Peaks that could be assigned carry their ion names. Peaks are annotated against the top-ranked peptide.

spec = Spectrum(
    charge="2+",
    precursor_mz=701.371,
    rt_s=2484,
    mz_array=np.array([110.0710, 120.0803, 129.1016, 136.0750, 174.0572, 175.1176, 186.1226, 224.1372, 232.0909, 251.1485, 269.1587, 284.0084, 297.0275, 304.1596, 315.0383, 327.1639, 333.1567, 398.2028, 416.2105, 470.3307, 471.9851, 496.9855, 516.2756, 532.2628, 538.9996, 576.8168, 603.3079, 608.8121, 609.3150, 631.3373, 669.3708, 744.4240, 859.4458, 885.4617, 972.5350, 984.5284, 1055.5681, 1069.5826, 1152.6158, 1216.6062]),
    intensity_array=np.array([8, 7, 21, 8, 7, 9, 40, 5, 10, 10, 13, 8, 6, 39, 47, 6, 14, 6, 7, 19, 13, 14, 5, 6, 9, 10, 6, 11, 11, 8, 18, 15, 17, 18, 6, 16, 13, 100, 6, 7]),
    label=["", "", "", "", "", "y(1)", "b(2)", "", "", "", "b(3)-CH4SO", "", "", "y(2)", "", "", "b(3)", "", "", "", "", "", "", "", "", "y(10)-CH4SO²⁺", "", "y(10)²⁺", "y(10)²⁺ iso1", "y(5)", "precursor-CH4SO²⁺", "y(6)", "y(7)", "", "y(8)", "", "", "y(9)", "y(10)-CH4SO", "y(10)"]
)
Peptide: GKM[Oxidation]PIDLVIDER
Match confidence: very strong, 98%
PTMs: oxidation on M3; Calculated monoisotopic mass: 1400.7334 Da; Source protein: Homeobox protein Meis2 (MEIS2, O14770); Location: 181-192; Organism: Homo sapiens; Measured neutral mass: 1400.727 Da; Stretches of unproven order: G1-K2, V8-D10

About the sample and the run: The sample originates from Homo sapiens. Digestion of the proteins employed trypsin. Fragmentation by HCD.